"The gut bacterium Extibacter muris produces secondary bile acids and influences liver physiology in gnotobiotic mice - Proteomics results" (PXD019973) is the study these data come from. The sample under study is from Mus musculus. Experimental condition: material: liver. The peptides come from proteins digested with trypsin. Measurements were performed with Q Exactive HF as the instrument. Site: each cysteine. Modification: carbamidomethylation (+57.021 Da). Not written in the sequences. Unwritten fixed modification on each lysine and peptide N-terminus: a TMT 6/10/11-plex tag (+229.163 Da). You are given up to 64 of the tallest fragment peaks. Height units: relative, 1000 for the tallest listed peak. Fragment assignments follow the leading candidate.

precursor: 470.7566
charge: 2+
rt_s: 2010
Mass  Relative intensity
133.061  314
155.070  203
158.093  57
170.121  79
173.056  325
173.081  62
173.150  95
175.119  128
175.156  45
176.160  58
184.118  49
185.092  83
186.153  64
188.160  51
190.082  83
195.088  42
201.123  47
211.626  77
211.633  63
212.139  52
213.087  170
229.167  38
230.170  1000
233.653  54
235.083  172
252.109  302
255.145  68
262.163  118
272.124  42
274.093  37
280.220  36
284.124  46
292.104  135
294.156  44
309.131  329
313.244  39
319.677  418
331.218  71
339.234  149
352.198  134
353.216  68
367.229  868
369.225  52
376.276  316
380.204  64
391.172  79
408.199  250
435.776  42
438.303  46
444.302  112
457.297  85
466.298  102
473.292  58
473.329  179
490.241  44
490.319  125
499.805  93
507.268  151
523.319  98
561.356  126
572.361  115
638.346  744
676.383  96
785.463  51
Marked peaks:
* 133.061 = y1 +N
* 190.082 = y2 +G
* 367.229 = b1 +H
* 466.298 = b2 +V
* 523.319 = b3 +G
* 638.346 = b4 +D
* 319.677 = b4++
* 173.056 = y2-NH3
* 339.234 = a1
* 438.303 = a2
* 272.124 = int(VGD)
* 230.170 = cleaved tag
Likeliest peptide: HVGDLGN
Confidence: firm
Molecular formula: C37[13C]4H66N11[15N]O13; Monoisotopic mass: 939.4977 Da; Precursor error: +1.0 ppm; Explained intensity: 45%; Bond coverage: 6 of 6; Protein match: Superoxide dismutase [Cu-Zn] (Sod1, P08228); Location: 81-87; Organism: Mus musculus; Specificity: one end was not made by the enzyme; Residues whose order the peaks leave open: none